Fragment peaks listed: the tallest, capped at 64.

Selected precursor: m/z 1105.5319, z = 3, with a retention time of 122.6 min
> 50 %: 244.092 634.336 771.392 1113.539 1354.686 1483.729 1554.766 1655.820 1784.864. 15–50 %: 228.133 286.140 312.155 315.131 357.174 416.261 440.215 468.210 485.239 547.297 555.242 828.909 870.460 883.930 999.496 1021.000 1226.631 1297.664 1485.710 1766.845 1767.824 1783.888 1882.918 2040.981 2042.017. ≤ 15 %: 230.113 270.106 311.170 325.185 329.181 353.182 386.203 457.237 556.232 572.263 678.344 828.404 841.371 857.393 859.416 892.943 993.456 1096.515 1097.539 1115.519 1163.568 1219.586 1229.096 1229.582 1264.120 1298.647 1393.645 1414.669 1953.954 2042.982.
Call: GLDQASTNAQDGVSSVQTAE[Methyl]GALTEVHSMLQR (very weak, 20%); alternatively GLDQASTNAQDGVSSVQTAEGALTE[Methyl]VHSMLQR (very weak, 10%); alternatively something else (moderate, 70%)
Same sequence; the site is what is uncertain.
Observed mass: 3313.574 Da
Peak identities for the leading candidate: 286.140 b3 | 311.170 int. VQT-H2O | 315.131 int. DQA | 329.181 int. VQT | 357.174 int. LDQ | 386.203 y6²⁺ | 416.261 y3 | 457.237 a5 | 468.210 b5-NH3 | 485.239 b5 | 547.297 y4 | 555.242 b6-NH3 | 572.263 b6 | 634.336 y5 | 771.392 y6 | 828.909 y15²⁺ | 841.371 b9-NH3 | 870.460 y7 | 883.930 y16-H2O²⁺ | 892.943 y16²⁺ | 999.496 y8 | 1021.000 y19-NH3²⁺ | 1229.096 y23²⁺ | 1784.864 y16 | 1953.954 y18-NH3 | 2040.981 y19-NH3

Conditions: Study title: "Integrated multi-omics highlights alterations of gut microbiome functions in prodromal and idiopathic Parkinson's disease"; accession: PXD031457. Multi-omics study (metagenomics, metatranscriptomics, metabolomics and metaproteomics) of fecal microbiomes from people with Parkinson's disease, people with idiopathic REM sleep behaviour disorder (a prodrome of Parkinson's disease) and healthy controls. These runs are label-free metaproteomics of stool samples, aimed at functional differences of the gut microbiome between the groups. enzyme=trypsin. Acquisition instrument: Q Exactive HF.